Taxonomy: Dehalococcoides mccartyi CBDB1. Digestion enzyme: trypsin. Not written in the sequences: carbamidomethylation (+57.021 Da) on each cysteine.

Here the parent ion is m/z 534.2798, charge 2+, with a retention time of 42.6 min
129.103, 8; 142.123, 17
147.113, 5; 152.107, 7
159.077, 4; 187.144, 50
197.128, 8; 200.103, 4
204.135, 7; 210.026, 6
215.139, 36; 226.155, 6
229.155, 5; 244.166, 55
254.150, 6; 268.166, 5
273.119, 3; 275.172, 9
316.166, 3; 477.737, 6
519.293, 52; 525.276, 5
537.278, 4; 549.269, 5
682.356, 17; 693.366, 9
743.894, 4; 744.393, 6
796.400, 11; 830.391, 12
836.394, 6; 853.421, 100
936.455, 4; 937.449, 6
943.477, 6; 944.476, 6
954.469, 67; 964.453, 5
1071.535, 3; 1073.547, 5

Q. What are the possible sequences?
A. ITGNYPFAGK
How sure: 0.99

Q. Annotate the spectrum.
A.
853.421	y8
954.469	y9
244.166	a3
519.293	y5
187.144	a2
215.139	b2
682.356	y6
796.400	y7
275.172	y3
129.103	y1-18
197.128	b2-18
204.135	y2
254.150	b3-18
477.737	y9^2
836.394	y8-17
937.449	y9-17
147.113	y1
525.276	prec-18^2
549.269	b5
936.455	y9-18
159.077	internal TG
316.166	internal PFA
273.119	internal TGN